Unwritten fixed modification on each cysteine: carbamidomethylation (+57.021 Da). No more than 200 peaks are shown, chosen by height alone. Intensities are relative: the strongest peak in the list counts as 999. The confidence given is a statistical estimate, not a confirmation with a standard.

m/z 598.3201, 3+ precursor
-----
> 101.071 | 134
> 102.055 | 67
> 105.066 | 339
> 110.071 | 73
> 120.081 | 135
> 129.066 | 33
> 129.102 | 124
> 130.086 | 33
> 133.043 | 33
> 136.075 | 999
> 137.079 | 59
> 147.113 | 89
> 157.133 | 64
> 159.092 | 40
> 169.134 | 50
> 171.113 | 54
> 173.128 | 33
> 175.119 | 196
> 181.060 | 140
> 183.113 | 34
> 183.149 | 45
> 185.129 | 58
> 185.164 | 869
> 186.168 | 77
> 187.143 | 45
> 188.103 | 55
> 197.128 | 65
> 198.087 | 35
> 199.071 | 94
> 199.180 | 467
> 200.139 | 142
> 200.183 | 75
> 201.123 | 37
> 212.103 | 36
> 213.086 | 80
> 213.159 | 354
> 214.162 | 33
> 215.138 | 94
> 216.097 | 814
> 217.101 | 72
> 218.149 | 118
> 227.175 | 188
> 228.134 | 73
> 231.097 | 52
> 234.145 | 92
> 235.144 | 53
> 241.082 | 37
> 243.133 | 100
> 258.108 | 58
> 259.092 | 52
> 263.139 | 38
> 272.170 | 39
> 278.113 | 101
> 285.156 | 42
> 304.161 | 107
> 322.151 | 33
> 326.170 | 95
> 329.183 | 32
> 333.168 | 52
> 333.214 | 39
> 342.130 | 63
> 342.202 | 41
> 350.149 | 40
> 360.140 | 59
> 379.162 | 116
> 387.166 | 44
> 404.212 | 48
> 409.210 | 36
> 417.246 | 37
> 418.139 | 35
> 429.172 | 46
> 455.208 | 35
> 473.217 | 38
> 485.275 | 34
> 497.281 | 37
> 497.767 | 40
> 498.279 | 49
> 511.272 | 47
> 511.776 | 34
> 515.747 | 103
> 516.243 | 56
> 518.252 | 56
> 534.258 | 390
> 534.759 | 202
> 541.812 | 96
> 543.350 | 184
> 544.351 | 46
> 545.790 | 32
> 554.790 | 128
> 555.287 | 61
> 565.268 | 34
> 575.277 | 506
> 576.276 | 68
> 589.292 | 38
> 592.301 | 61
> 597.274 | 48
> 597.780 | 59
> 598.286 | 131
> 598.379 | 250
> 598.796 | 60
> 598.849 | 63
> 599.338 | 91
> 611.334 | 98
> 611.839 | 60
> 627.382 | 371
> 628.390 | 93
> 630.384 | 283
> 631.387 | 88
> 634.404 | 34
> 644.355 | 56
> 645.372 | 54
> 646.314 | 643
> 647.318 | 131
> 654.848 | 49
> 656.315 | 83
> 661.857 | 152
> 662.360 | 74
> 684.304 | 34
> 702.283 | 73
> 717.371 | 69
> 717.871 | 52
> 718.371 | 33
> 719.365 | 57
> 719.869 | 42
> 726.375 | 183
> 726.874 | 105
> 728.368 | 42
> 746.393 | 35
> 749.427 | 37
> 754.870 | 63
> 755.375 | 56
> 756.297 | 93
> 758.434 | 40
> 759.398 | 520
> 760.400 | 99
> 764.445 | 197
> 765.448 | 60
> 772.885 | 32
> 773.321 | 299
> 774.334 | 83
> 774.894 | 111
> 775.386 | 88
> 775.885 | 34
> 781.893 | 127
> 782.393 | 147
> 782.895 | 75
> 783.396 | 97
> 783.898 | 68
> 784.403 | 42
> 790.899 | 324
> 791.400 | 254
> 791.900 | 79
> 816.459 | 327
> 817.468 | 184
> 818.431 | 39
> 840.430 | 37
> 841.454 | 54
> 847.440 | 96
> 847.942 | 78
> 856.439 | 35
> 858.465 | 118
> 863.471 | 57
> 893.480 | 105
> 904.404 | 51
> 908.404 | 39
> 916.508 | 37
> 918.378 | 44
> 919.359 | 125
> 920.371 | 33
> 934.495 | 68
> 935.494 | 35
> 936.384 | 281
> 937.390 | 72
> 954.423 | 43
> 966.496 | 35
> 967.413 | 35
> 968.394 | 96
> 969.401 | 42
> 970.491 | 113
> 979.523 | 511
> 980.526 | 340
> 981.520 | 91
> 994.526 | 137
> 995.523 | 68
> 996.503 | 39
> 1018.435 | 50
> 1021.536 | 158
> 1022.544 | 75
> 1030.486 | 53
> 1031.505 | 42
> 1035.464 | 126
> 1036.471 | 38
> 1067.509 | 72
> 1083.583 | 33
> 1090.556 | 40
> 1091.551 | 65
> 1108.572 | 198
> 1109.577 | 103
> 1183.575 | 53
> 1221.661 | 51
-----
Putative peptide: VLEETLNTEHPLLER, probability 0.99
PTMs: none
Theoretical neutral mass: 1791.9367 Da
Precursor mass error: +1.0 ppm
Bonds covered: 13 of 14
Precursor neutral mass: 1791.938 Da
Residues the ladder does not order: P11-L12
Peak annotations:
| m/z | ion |
|---|---|
| 175.12 | y(1) +R |
| 304.16 | y(2) +E |
| 417.25 | y(3) +L |
| 627.38 | y(5) +PL |
| 764.45 | y(6) +H |
| 893.48 | y(7) +E |
| 994.53 | y(8) +T |
| 497.77 | y(8) 2+ |
| 1108.57 | y(9) +N |
| 554.79 | y(9) 2+ |
| 1221.66 | y(10) +L |
| 611.33 | y(10) 2+ |
| 661.86 | y(11) 2+ +T |
| 726.38 | y(12) 2+ +E |
| 790.90 | y(13) 2+ +E |
| 847.44 | y(14) 2+ +L |
| 213.16 | b(2) +VL |
| 342.20 | b(3) +E |
| 1090.56 | y(9)-H2O |
| 1091.55 | y(9)-NH3 |
| 545.79 | y(9)-H2O 2+ |
| 717.37 | y(12)-H2O 2+ |
| 781.89 | y(13)-H2O 2+ |
| 782.39 | b(7)-NH3 |
| 575.28 | b(10)-NH3 2+ |
| 185.16 | a(2) |
| 329.18 | int TLN |
| 342.13 | int EET-H2O |
| 360.14 | int EET |
| 102.06 | immonium E |
| 110.07 | immonium H |
| 186.17 | a(2) isotope |
| 214.16 | b(2) isotope |
| 555.29 | y(9) 2+ isotope |
| 611.84 | y(10) 2+ isotope |
| 628.39 | y(5) isotope |
| 662.36 | y(11) 2+ isotope |
| 717.87 | y(12)-H2O 2+ isotope |
| 718.37 | y(12)-H2O 2+ 2nd isotope |
| 726.87 | y(12) 2+ isotope |
| 765.45 | y(6) isotope |
| 783.40 | b(7)-NH3 isotope |
| 784.40 | b(7)-NH3 2nd isotope |
| 791.40 | y(13) 2+ isotope |
| 791.90 | y(13) 2+ 2nd isotope |
| 847.94 | y(14) 2+ isotope |
| 995.52 | y(8) isotope |
| 1109.58 | y(9) isotope |
Probable second peptide in the scan: NLCEQGAYVLAGNADAK, 3+, precursor 598.62. Ions: y(1) 147.11, y(2) 218.15, b(2) 228.13, y(4) 404.21, y(5) 518.25, y(7) 646.31, b(6) 702.28, y(8) 759.40, b(7) 773.32, y(9) 858.47, b(8) 936.38, y(10) 1021.54

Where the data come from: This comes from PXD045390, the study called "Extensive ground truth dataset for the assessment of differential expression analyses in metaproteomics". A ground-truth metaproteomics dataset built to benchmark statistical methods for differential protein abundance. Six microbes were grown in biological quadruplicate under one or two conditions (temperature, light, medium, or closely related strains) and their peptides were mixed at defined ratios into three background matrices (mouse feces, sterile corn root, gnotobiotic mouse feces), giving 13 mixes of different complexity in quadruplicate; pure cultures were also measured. Digestion: trypsin. Peptides were fragmented with HCD and the spectra were recorded on Orbitrap Exploris 480.